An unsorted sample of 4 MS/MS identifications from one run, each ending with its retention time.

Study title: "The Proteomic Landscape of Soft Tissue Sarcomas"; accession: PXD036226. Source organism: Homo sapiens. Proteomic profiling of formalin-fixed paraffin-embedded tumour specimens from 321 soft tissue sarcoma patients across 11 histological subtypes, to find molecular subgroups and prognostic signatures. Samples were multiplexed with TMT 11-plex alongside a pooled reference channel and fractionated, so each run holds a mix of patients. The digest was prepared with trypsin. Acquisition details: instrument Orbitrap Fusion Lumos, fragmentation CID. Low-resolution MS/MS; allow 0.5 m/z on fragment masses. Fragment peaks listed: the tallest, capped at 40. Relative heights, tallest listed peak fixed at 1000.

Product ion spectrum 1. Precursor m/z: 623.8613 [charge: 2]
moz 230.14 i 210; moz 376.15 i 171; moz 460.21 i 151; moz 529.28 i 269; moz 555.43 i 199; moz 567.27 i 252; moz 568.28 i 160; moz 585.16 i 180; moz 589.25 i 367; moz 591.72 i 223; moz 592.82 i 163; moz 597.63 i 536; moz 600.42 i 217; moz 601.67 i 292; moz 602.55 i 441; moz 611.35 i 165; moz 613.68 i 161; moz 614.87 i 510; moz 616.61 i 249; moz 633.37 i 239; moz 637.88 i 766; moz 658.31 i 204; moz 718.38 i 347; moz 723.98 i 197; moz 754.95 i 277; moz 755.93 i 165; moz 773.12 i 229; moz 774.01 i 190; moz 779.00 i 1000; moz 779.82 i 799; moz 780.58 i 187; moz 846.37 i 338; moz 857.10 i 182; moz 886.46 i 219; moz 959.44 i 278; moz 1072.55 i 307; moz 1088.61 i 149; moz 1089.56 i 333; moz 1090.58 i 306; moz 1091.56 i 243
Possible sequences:
1) [+229.1629]-MVEEQLIR | 99%
Peaks accounted for: 460.21 [b_2], 529.28 [y_4], 589.25 [b_3], 614.87 [prec-H2O²⁺], 658.31 [y_5], 718.38 [b_4], 846.37 [b_5], 886.46 [y_7], 959.44 [b_6], 1072.55 [b_7]
Recorded at 58.0 min

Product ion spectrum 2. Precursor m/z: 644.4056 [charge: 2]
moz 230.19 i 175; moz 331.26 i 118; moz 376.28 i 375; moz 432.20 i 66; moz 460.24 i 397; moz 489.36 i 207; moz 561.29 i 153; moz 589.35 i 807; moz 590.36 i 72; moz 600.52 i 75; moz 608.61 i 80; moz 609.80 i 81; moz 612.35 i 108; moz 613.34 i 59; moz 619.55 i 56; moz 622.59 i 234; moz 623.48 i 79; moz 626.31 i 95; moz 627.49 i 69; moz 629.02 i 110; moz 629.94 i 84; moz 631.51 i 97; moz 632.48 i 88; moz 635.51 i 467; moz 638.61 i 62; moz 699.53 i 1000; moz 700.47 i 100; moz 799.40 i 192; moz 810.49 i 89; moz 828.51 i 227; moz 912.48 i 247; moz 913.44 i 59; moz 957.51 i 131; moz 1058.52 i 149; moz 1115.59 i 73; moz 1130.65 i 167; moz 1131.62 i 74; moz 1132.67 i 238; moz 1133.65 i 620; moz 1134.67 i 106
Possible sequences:
1) [+229.1629]-TEEPIIK[+229.1629] | 98%
Peaks accounted for: 331.26 [b_1], 376.28 [y_1], 432.20 [a_2], 460.24 [b_2], 489.36 [y_2], 561.29 [a_3], 589.35 [b_3], 590.36 [b_3 13C], 635.51 [prec-H2O²⁺], 699.53 [y_4], 700.47 [y_4 13C], 799.40 [b_5], 810.49 [y_5-H2O], 828.51 [y_5], 912.48 [b_6], 913.44 [b_6 13C], 957.51 [y_6]
Recorded at 49.4 min

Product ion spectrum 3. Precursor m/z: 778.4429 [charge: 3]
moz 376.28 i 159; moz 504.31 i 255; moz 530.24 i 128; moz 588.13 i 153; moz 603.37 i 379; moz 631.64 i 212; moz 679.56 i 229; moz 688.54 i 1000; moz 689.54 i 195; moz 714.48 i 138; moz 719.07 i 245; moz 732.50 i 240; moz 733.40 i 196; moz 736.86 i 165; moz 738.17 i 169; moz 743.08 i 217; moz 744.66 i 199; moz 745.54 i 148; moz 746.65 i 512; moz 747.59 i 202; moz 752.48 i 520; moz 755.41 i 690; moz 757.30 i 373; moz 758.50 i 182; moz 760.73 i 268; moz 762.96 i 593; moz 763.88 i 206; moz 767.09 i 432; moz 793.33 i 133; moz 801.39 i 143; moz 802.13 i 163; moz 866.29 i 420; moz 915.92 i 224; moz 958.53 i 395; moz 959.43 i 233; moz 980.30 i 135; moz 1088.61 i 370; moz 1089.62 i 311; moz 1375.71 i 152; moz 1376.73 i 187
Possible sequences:
1) [+229.1629]-SK[+229.1629]APASSSSNPEEVQK[+229.1629] | 99%
Peaks accounted for: 376.28 [y_1], 504.31 [y_2], 588.13 [b_8²⁺], 603.37 [y_3], 631.64 [b_9²⁺], 679.56 [b_10-H2O²⁺], 688.54 [b_10²⁺], 714.48 [y_4-H2O], 732.50 [y_4], 736.86 [b_11²⁺], 746.65 [y_12²⁺], 801.39 [b_12²⁺], 866.29 [b_13²⁺], 915.92 [b_14²⁺], 958.53 [y_6], 959.43 [y_6 13C], 1375.71 [b_10]
Recorded at 35.8 min

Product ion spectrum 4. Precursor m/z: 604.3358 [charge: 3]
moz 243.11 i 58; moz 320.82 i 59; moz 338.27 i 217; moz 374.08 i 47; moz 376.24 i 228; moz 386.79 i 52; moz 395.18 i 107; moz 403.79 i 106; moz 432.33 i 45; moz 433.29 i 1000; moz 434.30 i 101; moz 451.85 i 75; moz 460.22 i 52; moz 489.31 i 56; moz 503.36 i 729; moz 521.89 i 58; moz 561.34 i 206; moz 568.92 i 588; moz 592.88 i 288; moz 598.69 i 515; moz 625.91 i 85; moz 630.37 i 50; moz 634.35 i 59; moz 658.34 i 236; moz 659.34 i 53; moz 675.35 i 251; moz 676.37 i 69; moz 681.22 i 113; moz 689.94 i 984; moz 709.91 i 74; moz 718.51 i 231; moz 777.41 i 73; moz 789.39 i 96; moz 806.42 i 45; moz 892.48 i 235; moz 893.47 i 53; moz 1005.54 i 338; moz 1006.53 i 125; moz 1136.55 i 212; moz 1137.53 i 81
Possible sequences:
1) [+229.1629]-ISEAFDLMNQGK[+229.1629] | 99%
Peaks accounted for: 338.27 [y_4²⁺], 376.24 [y_1], 403.79 [y_5²⁺], 433.29 [y_2], 434.30 [y_2 13C], 460.22 [y_6²⁺], 503.36 [b_7²⁺], 561.34 [y_3], 568.92 [b_8²⁺], 598.69 [prec-H2O³⁺], 625.91 [b_9²⁺], 630.37 [b_4], 658.34 [y_4-NH3], 659.34 [y_4-NH3 13C], 675.35 [y_4], 676.37 [y_4 13C], 689.94 [b_10²⁺], 718.51 [b_11²⁺], 777.41 [b_5], 789.39 [y_5-NH3], 806.42 [y_5], 892.48 [b_6], 893.47 [b_6 13C], 1005.54 [b_7], 1006.53 [b_7 13C], 1136.55 [b_8], 1137.53 [b_8 13C]
Recorded at 87.5 min